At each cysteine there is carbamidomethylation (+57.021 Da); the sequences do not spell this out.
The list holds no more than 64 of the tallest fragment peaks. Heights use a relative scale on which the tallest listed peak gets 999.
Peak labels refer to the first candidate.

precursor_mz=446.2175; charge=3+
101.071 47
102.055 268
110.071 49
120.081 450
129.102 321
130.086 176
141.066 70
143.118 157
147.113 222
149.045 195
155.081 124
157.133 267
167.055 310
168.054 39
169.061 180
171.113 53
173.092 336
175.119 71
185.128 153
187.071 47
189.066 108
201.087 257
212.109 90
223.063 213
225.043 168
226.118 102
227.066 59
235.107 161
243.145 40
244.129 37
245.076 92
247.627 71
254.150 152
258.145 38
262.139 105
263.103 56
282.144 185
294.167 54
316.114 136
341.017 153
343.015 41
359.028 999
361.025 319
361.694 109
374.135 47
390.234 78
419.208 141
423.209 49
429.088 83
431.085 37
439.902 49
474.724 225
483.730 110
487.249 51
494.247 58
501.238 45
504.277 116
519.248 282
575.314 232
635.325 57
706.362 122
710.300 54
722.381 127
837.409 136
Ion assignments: a(1)+ = 102.055 | imm F = 120.081 | y(1)-H2O+ = 129.102 | y(1)-NH3+ = 130.086 | y(1)+ = 147.113 | b(2)-H2O+ = 169.061 | b(2)+ = 187.071 | y(2)-H2O+ = 244.129 | y(2)+ = 262.139 | b(3)-H2O+ = 282.144 | internal AED = 316.114 | y(6)++ = 361.694 | y(3)+ = 390.234 | y(7)++ = 419.208 | y(8)-H2O++ = 474.724 | y(8)++ = 483.730 | y(4)-NH3+ = 487.249 | y(4)+ = 504.277 | y(9)++ = 519.248 | y(5)+ = 575.314 | y(6)+ = 722.381 | y(7)+ = 837.409
Ranked matches:
1. EGLAEDFANKDK (almost certain)
Molecular formula: C57H89N15O22 | Mass error: +0.0 ppm | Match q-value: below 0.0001 | Protein: Chaperone protein HtpG (htpG, B6EHJ9) | Location: 391-402 | Measured neutral mass: 1335.631 Da

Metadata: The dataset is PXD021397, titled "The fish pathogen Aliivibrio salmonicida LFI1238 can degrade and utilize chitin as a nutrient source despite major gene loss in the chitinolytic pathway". Origin (species): Aliivibrio salmonicida LFI1238. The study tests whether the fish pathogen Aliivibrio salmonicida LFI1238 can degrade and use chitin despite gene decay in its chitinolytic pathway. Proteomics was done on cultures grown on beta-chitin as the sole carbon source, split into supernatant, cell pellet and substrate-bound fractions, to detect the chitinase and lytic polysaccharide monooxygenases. Sample conditions: strain: LFI1238; medium: minimal medium with 1% beta-chitin as sole carbon source; time: mid-exponential phase. The protease here was trypsin. MS/MS on Q Exactive, fragmentation by HCD.